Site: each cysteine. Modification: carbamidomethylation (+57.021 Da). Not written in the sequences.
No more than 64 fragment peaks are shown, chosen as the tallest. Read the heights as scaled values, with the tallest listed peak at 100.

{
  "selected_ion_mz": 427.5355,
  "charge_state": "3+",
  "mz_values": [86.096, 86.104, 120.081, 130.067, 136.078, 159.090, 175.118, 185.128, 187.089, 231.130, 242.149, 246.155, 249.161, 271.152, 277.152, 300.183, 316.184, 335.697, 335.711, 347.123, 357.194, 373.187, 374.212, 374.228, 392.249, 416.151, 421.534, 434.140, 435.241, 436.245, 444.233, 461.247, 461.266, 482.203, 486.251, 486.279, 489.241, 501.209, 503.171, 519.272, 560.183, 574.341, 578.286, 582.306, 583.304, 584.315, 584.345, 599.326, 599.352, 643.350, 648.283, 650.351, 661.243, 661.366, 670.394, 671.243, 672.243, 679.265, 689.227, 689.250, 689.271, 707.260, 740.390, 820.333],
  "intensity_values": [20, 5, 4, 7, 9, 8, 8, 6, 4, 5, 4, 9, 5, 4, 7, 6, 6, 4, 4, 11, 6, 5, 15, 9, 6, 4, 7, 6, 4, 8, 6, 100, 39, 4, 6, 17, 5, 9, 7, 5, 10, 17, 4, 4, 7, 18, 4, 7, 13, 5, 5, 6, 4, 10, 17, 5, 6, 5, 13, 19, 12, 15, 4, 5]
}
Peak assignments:
y1+ +R: 175.118
y2+ +A: 246.155
y3+ +Q: 374.212
y4+ +S: 461.247
y4++: 231.130
y5+ +L: 574.341
y6+ +S: 661.366
b2+ +WC: 347.123
b5+ +SWS: 707.260
b6+ +L: 820.333
y3-NH3+: 357.194
y6-H2O+: 643.350
b5-H2O+: 689.250
a5+: 679.265
p-H2O+++: 421.534
L/I immonium: 86.096
W immonium: 159.090
Top hit: WCSWSLSQAR (0.99)
PTMs: only the fixed ones
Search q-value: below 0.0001
Protein's organism: Homo sapiens
Measured neutral mass: 1279.585 Da

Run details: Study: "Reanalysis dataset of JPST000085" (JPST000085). Taxon: Homo sapiens. Experimental condition: strain: 585A1 induced pluripotent stem cell line; material: cells. Protein digestion was performed with trypsin. Mass spectrometer: TripleTOF 5600.